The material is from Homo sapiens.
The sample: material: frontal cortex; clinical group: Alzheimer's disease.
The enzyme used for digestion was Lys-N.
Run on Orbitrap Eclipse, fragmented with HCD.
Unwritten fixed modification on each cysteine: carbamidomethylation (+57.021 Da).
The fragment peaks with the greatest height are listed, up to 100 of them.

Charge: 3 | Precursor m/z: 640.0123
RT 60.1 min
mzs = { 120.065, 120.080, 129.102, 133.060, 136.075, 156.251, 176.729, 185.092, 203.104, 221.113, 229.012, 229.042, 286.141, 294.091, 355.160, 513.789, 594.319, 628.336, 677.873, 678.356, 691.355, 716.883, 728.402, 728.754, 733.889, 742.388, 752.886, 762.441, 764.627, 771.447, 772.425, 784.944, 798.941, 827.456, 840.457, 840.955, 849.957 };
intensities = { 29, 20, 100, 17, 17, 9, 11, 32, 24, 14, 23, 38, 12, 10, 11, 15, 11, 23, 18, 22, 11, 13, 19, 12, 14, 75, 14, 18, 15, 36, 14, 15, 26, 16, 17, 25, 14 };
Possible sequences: {"KLASQNISRLQDELTTT": "highly likely, 90%"}
Monoisotopic mass: 1917.0167 Da
Mass error: -0.9 ppm
Share of listed intensity explained: 30%
Cleavages seen: 5 of 16
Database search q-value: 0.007
Source protein: Protein phosphatase 1 regulatory subunit 21 (PPP1R21, Q6ZMI0)
Protein positions: 718-734
Precursor neutral mass: 1917.015 Da
Residues the ladder does not order: K1-D12
Marked peaks: b13^2 = 742.39 | y1 = 120.07 | b14^2 = 798.94 | b15-NH3^2 = 840.96 | y2-H2O = 203.10 | b12^2 = 677.87 | b15-H2O^2 = 840.46 | b13-NH3^2 = 733.89 | y2 = 221.11